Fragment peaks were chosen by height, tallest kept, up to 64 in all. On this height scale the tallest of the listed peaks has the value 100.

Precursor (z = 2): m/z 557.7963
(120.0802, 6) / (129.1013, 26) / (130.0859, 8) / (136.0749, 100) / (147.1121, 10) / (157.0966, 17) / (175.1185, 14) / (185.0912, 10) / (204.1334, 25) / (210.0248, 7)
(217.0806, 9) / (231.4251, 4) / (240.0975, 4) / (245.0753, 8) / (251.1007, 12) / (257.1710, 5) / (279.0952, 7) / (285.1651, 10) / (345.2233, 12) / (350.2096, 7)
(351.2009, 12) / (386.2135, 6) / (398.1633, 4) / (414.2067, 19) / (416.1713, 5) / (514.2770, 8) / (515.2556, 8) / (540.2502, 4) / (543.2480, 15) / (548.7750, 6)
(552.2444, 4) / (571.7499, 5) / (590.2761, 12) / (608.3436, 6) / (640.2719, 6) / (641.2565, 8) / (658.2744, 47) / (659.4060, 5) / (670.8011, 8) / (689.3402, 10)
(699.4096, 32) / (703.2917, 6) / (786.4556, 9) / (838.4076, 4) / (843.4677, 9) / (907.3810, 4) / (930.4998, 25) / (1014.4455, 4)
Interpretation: SPSGSPGGTIVR
Estimated confidence: 99%
Formula: C46H79N15O17; Bonds covered: 6 of 11; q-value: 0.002; Source protein: Germinal center kinase 1 (gck-1, H2L099); Location: 362-373; Species: Caenorhabditis elegans
Peak labels: 157.10 is a2, 175.12 is y1, 185.09 is b2, 350.21 is y7^2, 398.16 is b5-18, 416.17 is b5, 514.28 is y11^2, 552.24 is b7-18, 699.41 is y7, 786.46 is y8, 843.47 is y9, 930.50 is y10

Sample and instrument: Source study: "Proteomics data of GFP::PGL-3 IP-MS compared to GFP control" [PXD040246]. The material is from Caenorhabditis elegans. Immunoprecipitation-mass spectrometry was used to identify protein components of PGL granules in heat-stressed Caenorhabditis elegans embryos. GFP::PGL-3 was pulled down with GFP-Trap beads from extracts of embryos grown at 26 °C and compared with a GFP-only control pull-down. Peptides were generated by digestion with trypsin. The fragmentation method was HCD, and the measurements were made on Orbitrap Exploris 480.